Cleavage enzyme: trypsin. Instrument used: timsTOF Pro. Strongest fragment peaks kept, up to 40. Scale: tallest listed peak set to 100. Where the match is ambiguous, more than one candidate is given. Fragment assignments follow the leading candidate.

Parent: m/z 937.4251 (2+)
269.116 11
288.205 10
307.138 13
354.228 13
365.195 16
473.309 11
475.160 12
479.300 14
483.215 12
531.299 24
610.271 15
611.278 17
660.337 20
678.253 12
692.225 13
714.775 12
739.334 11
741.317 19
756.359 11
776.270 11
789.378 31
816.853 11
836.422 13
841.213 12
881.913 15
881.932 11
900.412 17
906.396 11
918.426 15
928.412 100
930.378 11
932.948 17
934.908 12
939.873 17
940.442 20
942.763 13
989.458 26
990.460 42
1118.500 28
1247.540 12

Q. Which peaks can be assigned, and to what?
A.
y2	288.205
y4	531.299
y5	660.337
y6	789.378
y7	918.426
y8	989.458
y9	1118.500
y10	1247.540
y13 2+	816.853
y7-H2O	900.412
b5-NH3	610.271
precursor-H2O 2+	928.412

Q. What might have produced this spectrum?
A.
  QLQEQEEAEEEGWLR 99%

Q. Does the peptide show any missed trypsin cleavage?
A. None.

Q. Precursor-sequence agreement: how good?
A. Theoretical m/z 937.4318; mass error -7.1 ppm.

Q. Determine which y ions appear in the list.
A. y2, y4, y5, y6, y7, y8, y9, y10 and y13.